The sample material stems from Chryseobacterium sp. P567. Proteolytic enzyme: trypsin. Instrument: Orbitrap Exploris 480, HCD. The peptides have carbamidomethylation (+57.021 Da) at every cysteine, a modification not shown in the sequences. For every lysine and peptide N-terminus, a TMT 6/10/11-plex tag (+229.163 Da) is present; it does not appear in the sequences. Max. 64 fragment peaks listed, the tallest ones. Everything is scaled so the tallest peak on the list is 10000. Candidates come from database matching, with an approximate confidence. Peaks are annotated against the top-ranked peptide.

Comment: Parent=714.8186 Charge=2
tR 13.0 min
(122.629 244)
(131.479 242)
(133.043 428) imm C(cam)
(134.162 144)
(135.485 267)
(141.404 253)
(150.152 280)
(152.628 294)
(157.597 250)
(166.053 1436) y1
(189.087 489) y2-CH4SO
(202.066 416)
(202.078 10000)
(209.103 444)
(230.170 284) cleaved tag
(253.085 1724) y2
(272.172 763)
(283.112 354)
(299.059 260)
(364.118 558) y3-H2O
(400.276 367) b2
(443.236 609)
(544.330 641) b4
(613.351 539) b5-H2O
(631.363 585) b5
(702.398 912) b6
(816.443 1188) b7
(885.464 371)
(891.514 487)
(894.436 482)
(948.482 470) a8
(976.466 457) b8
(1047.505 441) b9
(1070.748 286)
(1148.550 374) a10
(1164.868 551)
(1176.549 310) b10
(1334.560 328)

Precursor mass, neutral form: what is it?
A neutral mass of 1427.623 Da follows from (m/z − 1.00728) × 2.

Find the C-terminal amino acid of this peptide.
Methionine (M).

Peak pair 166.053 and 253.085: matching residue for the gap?
Delta = 87.032; match: serine (S) (residue mass 87.032).

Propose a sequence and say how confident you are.
1. AVGSSANCAESM(+15.99)	99%